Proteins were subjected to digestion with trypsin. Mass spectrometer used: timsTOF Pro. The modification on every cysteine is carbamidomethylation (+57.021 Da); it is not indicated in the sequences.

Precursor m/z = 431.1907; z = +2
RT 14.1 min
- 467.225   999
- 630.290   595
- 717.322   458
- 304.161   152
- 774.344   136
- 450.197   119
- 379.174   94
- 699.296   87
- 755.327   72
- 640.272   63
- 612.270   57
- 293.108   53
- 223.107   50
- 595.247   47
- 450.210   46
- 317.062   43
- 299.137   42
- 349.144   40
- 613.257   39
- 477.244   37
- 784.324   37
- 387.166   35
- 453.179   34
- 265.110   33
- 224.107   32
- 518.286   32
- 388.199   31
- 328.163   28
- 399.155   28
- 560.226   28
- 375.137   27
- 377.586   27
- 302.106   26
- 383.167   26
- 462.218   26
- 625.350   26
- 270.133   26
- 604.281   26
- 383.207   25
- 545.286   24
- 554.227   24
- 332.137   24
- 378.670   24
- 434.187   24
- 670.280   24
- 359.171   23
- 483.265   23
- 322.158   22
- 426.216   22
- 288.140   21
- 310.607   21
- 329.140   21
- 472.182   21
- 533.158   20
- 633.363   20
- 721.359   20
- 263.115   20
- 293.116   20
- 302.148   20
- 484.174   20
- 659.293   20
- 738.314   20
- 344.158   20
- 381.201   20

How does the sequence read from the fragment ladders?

At charge 2+, a precursor m/z of 431.1907 gives a neutral mass of 860.367 Da.

y-ion ladder, read starting at the C-terminus, from H2O plus a proton (19.018):
y2 304.161: +285.143 = a gap that fits E + R, or V + W (order open)
y3 467.225: +163.064 = Y
y4 630.290: +163.065 = Y
y5 717.322: +87.032 = S
y6 774.344: +57.022 = G
What is left from the last y ion to MH+: 87.03 = S

Result: SGSYY(285.143 Da), incomplete where a mass is shown.

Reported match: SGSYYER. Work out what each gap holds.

The gap of 285.143 is ER, calculated 285.144.
Total: 860.366 Da calculated, 860.367 Da from the precursor.

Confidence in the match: secure, 99%
Peak annotations: 467.225 -> y3; 630.290 -> y4; 717.322 -> y5; 304.161 -> y2; 774.344 -> y6; 450.197 -> y3-17; 613.257 -> y4-17; 378.670 -> y6-18^2; 293.116 -> YE internal